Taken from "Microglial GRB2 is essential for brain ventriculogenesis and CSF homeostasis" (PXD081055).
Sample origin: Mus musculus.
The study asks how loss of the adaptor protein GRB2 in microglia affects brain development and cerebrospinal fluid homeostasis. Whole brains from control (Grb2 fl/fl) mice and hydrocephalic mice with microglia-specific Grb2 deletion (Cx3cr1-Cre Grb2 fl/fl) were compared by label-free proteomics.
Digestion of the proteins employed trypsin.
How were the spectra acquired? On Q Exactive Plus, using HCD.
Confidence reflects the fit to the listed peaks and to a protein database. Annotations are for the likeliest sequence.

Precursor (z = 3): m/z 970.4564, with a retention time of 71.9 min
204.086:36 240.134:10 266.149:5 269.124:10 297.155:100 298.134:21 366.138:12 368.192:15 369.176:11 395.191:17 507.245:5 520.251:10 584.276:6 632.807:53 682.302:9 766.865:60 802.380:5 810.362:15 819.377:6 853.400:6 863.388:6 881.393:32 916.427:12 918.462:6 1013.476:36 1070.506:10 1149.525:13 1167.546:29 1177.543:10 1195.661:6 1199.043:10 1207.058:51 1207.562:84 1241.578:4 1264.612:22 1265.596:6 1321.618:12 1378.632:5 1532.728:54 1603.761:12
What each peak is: y7 (819.377), y8 (916.427), y9 (1013.476), y9^2 (507.245), y10 (1070.506), y11 (1167.546), y11^2 (584.276), y12 (1264.612), y12^2 (632.807), y13 (1321.618), y14 (1378.632), y16 (1532.728), y16^2 (766.865), y17 (1603.761), y17^2 (802.380), y26^2 (1207.058), b3 (298.134), b4 (369.176), y11-H2O (1149.525), int APA (240.134), int PPA (266.149), int PGGG (269.124), int PAQ (297.155), int APAQ (368.192), int PPAE (395.191), y26^2+i (1207.562)
Candidates:
1) [+42.0106]-SAPAQPPAEGTEGAAPGGGPPGPPPNMTSNR - 0.90
Modifications: acetylation on the N-terminus
Chemical formula: C122H189N37O44S
Explained intensity: 80%
Bonds covered: 13 of 30
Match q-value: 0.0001
From protein: Vesicle-associated membrane protein 1 (Vamp1, Q62442)
Protein positions: 2-32
Organism: Mus musculus
Precursor neutral mass: 2908.347 Da